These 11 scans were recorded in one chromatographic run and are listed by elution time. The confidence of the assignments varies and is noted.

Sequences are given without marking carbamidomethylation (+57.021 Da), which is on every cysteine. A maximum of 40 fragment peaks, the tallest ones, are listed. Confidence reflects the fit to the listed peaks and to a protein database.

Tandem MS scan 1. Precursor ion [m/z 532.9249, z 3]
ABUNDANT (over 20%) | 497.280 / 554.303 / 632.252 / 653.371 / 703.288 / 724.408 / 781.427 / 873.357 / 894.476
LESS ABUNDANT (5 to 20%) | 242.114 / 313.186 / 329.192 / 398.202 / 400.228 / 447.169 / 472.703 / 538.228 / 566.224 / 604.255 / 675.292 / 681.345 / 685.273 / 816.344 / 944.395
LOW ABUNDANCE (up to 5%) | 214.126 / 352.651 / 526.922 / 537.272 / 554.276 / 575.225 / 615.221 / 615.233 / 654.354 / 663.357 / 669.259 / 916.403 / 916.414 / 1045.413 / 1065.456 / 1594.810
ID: RGDSGETDLMFGRR, tentative, 40%; alternatively none of these, tentative, 60%
Observed mass: 1595.753 Da
Ion assignments: b2 214.13, p-H2O+++ 526.92, y9-NH3++ 554.28, b7 703.29, y7 894.48, b10-NH3 1045.41

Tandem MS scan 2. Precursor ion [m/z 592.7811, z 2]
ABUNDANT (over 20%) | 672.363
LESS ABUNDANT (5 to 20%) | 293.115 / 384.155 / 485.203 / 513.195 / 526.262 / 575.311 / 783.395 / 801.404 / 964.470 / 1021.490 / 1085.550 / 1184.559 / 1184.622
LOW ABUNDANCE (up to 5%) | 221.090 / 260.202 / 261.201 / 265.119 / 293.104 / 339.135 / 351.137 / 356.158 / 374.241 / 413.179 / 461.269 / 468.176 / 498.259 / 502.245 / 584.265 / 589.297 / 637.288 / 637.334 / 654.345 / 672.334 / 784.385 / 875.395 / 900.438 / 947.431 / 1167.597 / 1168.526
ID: YGYEPNSNLK, confident, 99%
Mods: none
Theoretical neutral mass: 1183.5510 Da
Observed mass: 1183.548 Da
Residues whose order the peaks leave open: N8-K10
Ion assignments: b2 221.09, a3 356.16, y3 374.24, b3 384.16, int(PNSN) 413.18, y4 461.27, a4 485.20, y9-H2O++ 502.25, b4 513.20, int(PNSNL) 526.26, y5 575.31, p-NH3++ 584.27, y6 672.36, y7-H2O 783.40, y7-NH3 784.39, y7 801.40, y8 964.47, y9 1021.49, p 1184.56

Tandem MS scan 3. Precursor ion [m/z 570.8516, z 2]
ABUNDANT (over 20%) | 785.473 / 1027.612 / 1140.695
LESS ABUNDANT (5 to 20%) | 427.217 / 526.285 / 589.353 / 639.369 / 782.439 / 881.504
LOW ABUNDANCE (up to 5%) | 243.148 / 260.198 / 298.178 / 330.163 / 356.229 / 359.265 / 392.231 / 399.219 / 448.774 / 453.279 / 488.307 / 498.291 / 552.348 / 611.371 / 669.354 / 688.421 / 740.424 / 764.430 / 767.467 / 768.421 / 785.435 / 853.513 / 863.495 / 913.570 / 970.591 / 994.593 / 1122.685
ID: IGGKPVTEVIK, confident, 99%
Mods: none
Theoretical neutral mass: 1139.6914 Da
Observed mass: 1139.689 Da
Residues whose order the peaks leave open: none
Ion assignments: y2 260.20, int(PVT) 298.18, int(VTE) 330.16, b4 356.23, y3 359.27, int(PVTE) 427.22, y8-NH3++ 448.77, b5 453.28, y4 488.31, int(PVTEV) 526.29, b6 552.35, y5 589.35, int(PVTEVI) 639.37, y6 688.42, b8-H2O 764.43, y7-H2O 767.47, b8 782.44, y7 785.47, a9 853.51, b9-H2O 863.50, b9 881.50, y8 913.57, y9 970.59, b10 994.59, y10 1027.61, p 1140.70

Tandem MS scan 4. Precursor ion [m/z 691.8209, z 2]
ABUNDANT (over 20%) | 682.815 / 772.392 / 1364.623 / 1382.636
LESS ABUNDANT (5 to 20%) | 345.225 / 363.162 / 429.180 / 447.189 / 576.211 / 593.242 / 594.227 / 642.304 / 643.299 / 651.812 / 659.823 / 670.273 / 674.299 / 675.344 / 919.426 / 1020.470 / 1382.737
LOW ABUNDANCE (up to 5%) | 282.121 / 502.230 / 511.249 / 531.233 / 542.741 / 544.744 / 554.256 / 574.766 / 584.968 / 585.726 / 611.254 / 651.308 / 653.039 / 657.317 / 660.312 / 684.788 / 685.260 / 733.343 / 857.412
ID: QSFTM[Oxidation]PSNELGR, fairly confident, 90%
Mods: oxidation on M5
Theoretical neutral mass: 1381.6296 Da
Observed mass: 1381.627 Da
Residues whose order the peaks leave open: Q1-F3, S7-E9, L10-R12
Ion assignments: y3 345.23, b3 363.16, b4-NH3 447.19, y9-NH3++ 502.23, b5-H2O 593.24, b5-NH3 594.23, b5 611.25, p-CH4SO++ 659.82, y6 675.34, p-H2O++ 682.82, y7 772.39, y8 919.43, y9 1020.47, p 1382.64

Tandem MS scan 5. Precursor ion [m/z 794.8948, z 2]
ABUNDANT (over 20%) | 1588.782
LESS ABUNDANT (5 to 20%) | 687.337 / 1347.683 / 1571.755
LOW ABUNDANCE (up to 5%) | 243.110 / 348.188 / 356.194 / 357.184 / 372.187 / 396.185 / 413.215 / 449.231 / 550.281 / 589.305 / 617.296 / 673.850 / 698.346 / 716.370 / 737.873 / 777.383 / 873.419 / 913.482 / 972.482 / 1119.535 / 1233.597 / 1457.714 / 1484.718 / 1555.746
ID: NQLGGFVWHTTGSGK, confident, 99%
Mods: none
Theoretical neutral mass: 1587.7794 Da
Observed mass: 1587.775 Da
Residues whose order the peaks leave open: G5-F6, G12-K15
Ion assignments: b2 243.11, y4 348.19, b3 356.19, b4-NH3 396.19, b4 413.22, y5 449.23, y6 550.28, a6 589.31, b6 617.30, y13++ 673.85, y7 687.34, b7 716.37, y14++ 737.87, y8 873.42, y9 972.48, y12 1233.60, y14-NH3 1457.71, p 1588.78

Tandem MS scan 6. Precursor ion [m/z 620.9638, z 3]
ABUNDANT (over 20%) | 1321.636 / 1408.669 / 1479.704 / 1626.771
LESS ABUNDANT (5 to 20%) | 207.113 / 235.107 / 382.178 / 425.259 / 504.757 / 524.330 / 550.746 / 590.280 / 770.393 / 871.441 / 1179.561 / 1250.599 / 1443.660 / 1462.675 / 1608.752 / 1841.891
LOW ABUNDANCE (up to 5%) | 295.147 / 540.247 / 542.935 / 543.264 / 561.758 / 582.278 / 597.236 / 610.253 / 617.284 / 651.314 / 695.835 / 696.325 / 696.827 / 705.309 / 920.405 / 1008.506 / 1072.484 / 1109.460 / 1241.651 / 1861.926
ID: SFFASAAGNHTMDVLHR, confident, 99%
Mods: none
Theoretical neutral mass: 1859.8737 Da
Observed mass: 1859.870 Da
Residues whose order the peaks leave open: S1-F2, G8-N9, M12-D13, L15-R17
Ion assignments: a2 207.11, b2 235.11, y2-NH3 295.15, b3 382.18, y3 425.26, y8++ 504.76, y4 524.33, b5 540.25, y10++ 590.28, y11-NH3++ 617.28, y13-H2O++ 695.84, y13-NH3++ 696.33, y6 770.39, y7 871.44, y8 1008.51, y10 1179.56, y11 1250.60, y12 1321.64, y13 1408.67, y14-NH3 1462.68, y14 1479.70, y15-H2O 1608.75, y15 1626.77

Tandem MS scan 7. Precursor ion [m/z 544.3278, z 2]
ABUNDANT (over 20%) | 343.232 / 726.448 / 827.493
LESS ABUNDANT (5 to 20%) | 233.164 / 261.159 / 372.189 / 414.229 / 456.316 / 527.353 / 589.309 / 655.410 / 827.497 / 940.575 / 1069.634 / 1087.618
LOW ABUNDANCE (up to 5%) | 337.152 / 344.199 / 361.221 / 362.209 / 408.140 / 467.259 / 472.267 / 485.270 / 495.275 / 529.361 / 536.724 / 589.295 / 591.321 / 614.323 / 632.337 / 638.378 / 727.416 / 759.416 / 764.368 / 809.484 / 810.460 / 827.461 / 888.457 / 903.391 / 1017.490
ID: FITAQALPVK, confident, 99%
Mods: none
Theoretical neutral mass: 1086.6437 Da
Observed mass: 1086.641 Da
Residues whose order the peaks leave open: P8-K10
Ion assignments: a2 233.16, b2 261.16, y3 343.23, b3-H2O 344.20, b3 362.21, int(TAQA) 372.19, y4 456.32, y5 527.35, b6-H2O 614.32, b6 632.34, y6-NH3 638.38, y6 655.41, y7 726.45, b7-H2O 727.42, y8-H2O 809.48, y8 827.50, y9 940.58

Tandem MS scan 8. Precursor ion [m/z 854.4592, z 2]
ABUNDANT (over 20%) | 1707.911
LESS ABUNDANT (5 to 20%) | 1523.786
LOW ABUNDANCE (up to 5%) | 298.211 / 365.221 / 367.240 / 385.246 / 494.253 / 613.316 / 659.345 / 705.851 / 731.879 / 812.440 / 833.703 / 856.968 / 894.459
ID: ALISVSDKTGLEEFAK, fairly confident, 90%
Mods: none
Theoretical neutral mass: 1706.9091 Da
Observed mass: 1706.904 Da
Residues whose order the peaks leave open: A1-L2, V5-K8, T9-E12, F14-K16
Ion assignments: b3 298.21, y3 365.22, b4-H2O 367.24, b4 385.25, y4 494.25, y13++ 705.85, y8 894.46, y14 1523.79, p 1707.91

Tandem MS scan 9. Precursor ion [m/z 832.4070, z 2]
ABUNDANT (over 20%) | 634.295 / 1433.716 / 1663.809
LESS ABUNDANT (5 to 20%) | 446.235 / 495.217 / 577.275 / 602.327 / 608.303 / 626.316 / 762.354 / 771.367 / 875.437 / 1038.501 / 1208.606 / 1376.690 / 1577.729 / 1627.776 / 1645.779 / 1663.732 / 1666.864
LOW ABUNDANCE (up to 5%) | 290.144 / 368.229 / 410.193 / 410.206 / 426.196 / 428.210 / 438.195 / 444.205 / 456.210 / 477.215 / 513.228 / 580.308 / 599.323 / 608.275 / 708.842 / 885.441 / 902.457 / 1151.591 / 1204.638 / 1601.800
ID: ETGPAGLYLQGMGVDR, confident, 99%
Mods: none
Theoretical neutral mass: 1662.8036 Da
Observed mass: 1662.799 Da
Residues whose order the peaks leave open: E1-T2, P4-A5, G13-V14, D15-R16
Ion assignments: y2 290.14, a5 428.21, b5-H2O 438.20, y4 446.24, b5 456.21, b6-H2O 495.22, b6 513.23, y5 577.28, b7-H2O 608.30, b7 626.32, y6 634.30, y14-NH3++ 708.84, y7 762.35, b8-H2O 771.37, y8 875.44, b9 902.46, y9 1038.50, y10 1151.59, y11 1208.61, y13 1376.69, y14 1433.72, p 1663.81

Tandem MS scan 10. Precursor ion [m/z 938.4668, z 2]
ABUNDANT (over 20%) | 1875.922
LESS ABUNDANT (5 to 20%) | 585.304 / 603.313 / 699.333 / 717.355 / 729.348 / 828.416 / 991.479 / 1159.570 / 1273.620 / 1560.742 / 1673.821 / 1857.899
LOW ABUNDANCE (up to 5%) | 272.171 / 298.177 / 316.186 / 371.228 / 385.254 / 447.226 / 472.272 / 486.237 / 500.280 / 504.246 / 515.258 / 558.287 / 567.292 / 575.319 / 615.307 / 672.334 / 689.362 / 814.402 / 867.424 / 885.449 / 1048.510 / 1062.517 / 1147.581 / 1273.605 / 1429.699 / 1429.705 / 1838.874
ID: TTLMGVNPAYVNDDLPR, confident, 99%
Mods: none
Theoretical neutral mass: 1874.9196 Da
Observed mass: 1874.919 Da
Residues whose order the peaks leave open: P16-R17
Ion assignments: y2 272.17, b3-H2O 298.18, b3 316.19, y3 385.25, b4 447.23, b5-H2O 486.24, y4 500.28, b5 504.25, a6 575.32, b6-H2O 585.30, b6 603.31, y5 615.31, a7 689.36, b7 717.36, y6 729.35, b8 814.40, y7 828.42, b9 885.45, y8 991.48, b10 1048.51, y9 1062.52, b11 1147.58, y10 1159.57, y11 1273.62, y13 1429.71, y14 1560.74, y15 1673.82, p 1875.92

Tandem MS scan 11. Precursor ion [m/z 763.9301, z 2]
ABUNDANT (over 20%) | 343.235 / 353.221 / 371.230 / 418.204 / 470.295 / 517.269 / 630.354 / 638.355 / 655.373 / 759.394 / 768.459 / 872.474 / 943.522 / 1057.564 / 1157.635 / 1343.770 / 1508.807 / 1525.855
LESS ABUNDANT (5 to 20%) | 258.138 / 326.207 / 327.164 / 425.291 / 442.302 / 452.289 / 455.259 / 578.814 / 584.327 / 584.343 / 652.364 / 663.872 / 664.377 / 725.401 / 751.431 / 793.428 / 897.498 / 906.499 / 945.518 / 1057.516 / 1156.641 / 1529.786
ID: SLGLVNAIELVENR, confident, 99%
Mods: none
Theoretical neutral mass: 1525.8464 Da
Observed mass: 1525.846 Da
Residues whose order the peaks leave open: S1-L2, G3-L4, E12-R14
Ion assignments: a4 343.24, b4-H2O 353.22, b4 371.23, y3 418.20, a5 442.30, b5-H2O 452.29, b5 470.30, y4 517.27, y10++ 578.81, b6 584.34, y5 630.35, b7-NH3 638.36, b7 655.37, y12++ 663.87, y12++ M+1 664.38, b8-NH3 751.43, y6 759.39, b8 768.46, y7 872.47, b9 897.50, y8 943.52, y9 1057.56, y10 1156.64

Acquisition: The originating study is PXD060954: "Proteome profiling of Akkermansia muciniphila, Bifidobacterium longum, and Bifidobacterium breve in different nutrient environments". The origin of the sample is Akkermansia muciniphila ATCC BAA-835. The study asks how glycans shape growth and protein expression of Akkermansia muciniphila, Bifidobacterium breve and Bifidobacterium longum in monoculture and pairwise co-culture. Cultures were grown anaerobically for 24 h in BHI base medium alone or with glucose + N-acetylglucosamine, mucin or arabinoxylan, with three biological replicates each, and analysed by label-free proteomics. Digested with trypsin. Instrument of acquisition: timsTOF Pro.